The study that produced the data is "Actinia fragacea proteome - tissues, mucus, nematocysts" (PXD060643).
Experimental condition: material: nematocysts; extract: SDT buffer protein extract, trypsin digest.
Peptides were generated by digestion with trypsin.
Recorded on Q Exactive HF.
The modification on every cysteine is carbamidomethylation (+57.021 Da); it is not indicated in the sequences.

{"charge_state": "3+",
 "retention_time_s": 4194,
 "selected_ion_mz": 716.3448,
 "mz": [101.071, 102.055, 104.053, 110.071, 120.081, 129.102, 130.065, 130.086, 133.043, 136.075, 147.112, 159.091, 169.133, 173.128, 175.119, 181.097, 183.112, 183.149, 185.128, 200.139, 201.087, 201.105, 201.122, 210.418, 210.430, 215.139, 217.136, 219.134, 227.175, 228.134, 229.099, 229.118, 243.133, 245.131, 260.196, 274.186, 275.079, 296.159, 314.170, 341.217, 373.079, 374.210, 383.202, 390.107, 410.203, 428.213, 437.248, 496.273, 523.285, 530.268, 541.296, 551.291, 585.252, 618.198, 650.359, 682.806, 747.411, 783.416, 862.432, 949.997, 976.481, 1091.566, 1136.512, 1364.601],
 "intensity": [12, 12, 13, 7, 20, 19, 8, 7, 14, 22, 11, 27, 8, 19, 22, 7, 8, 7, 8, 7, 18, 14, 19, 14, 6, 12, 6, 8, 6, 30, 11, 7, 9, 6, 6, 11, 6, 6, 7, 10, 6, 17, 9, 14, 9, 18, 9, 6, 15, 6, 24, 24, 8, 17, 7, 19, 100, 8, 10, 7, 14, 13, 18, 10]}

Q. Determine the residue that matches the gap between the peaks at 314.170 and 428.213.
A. That is a gap of 114.043, so it matches asparagine (N) (residue mass 114.043).

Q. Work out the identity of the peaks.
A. y6+ at 747.411 | internal-IN at 228.134 | y4+ at 551.291 | b5+ at 541.296 | immonium Y at 136.075 | y1+ at 175.119 | y11++ at 682.806 | b4+ at 428.213 | y9+ at 1136.512 | b2+ at 201.087 | y6++ at 374.210 | internal-PMCND at 618.198 | b5-H2O+ at 523.285 | internal-CND at 390.107 | immonium C(cam) at 133.043 | y8+ at 976.481 | internal-PM-CO at 201.105 | immonium M at 104.053 | a1+ at 102.055 | internal-IE-CO at 215.139 | internal-PM at 229.099 | y2+ at 274.186 | y7+ at 862.432 | internal-INL at 341.217 | y11+ at 1364.601 | b4-H2O+ at 410.203 | internal-IE at 243.133 | y3+ at 437.248 | b7+ at 783.416 | internal-AI at 185.128 | internal-IN-CO at 200.139 | b3+ at 314.170 | y5+ at 650.359 | internal-LI at 227.175 | internal-CN at 275.079 | b3-H2O+ at 296.159

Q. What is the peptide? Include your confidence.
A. EAINLIEPMCNDPVNYVR (0.99)

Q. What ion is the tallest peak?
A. The peak at m/z 747.411 is assigned to y6+, which represents the last 6 residues (PVNYVR), charge 1+.